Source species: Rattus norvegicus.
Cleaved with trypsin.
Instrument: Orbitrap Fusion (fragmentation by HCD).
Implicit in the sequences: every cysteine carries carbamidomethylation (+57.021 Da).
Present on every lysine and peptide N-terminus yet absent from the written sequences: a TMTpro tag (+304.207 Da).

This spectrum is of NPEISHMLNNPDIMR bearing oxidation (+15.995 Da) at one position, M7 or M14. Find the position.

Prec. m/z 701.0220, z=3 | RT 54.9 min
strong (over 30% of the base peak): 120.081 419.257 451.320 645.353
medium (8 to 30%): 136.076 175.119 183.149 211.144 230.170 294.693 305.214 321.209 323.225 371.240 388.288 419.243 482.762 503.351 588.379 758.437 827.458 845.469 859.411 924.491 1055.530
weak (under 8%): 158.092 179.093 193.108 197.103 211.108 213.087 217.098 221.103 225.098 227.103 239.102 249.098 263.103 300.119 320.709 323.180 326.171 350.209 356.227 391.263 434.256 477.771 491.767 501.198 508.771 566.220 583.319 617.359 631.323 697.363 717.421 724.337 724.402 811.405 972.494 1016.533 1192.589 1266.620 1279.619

What is seen for y3+ at 419.243, y7+ at 859.411 and y8+ at 972.494 fits M7 and does not fit M14. The modification resides on M7; written in full, NPEISHM[+15.9949]LNNPDIMR.

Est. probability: 0.99
Peak labels:
158.09  y1-NH3+
175.12  y1+
305.21  whole tag
326.17  PDI internal
391.26  a1+
419.24  y3+
419.26  b1+
482.76  b6-H2O++
491.77  b6++
617.36  a3+
631.32  y5+
645.35  b3+
758.44  b4+
827.46  b5-H2O+
845.47  b5+
859.41  y7+
972.49  y8+
1055.53  y9-CH4SO+
1192.59  y10-CH4SO+
1279.62  y11-CH4SO+